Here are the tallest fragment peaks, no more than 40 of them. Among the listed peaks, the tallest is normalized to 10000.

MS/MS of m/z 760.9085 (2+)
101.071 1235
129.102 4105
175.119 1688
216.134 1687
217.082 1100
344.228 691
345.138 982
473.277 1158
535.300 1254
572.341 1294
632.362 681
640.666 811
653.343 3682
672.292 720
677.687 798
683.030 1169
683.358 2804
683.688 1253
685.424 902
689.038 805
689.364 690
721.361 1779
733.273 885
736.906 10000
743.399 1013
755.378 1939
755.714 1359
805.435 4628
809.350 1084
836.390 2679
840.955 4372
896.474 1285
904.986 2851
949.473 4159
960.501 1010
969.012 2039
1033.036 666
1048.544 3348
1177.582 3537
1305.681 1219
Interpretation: SKKEVLDADFAAAR 99%
Modifications: none; Calculated monoisotopic mass: 1519.7995 Da; Error: +2.0 ppm; Explained intensity: 37%; Protein: Uncharacterized protein (Amuc_0987, B2UQT1); Location: 4-17; Measured neutral mass: 1519.802 Da
Peak labels:
101.071 1235 (unassigned)
129.102 4105 (unassigned)
175.119 1688 (y1)
216.134 1687 (b2)
217.082 1100 (unassigned)
344.228 691 (b3)
345.138 982 (unassigned)
473.277 1158 (b4)
535.300 1254 (y5)
572.341 1294 (b5)
632.362 681 (unassigned)
640.666 811 (unassigned)
653.343 3682 (y12^2)
672.292 720 (unassigned)
677.687 798 (unassigned)
683.030 1169 (unassigned)
683.358 2804 (unassigned)
683.688 1253 (unassigned)
685.424 902 (b6)
689.038 805 (unassigned)
689.364 690 (unassigned)
721.361 1779 (y7)
733.273 885 (unassigned)
736.906 10000 (unassigned)
743.399 1013 (unassigned)
755.378 1939 (unassigned)
755.714 1359 (unassigned)
805.435 4628 (unassigned)
809.350 1084 (unassigned)
836.390 2679 (y8)
840.955 4372 (unassigned)
896.474 1285 (unassigned)
904.986 2851 (unassigned)
949.473 4159 (y9)
960.501 1010 (unassigned)
969.012 2039 (unassigned)
1033.036 666 (unassigned)
1048.544 3348 (y10)
1177.582 3537 (y11)
1305.681 1219 (y12)

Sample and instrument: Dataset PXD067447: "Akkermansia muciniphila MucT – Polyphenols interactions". The sample material stems from Akkermansia muciniphila ATCC BAA-835. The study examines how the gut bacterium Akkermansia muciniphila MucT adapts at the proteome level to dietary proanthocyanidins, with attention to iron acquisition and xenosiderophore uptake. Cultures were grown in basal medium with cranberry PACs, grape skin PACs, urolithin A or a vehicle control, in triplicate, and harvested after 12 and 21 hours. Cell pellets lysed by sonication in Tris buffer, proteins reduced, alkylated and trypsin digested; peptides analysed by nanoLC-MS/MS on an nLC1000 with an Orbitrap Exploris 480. Sample details: strain: MucT (ATCC BAA-835); material: cells; medium: basal medium; treatment: vehicle control; time: 12 h. The digest was prepared with trypsin. For these measurements the instrument was Orbitrap Exploris 480 and fragmentation was done by HCD.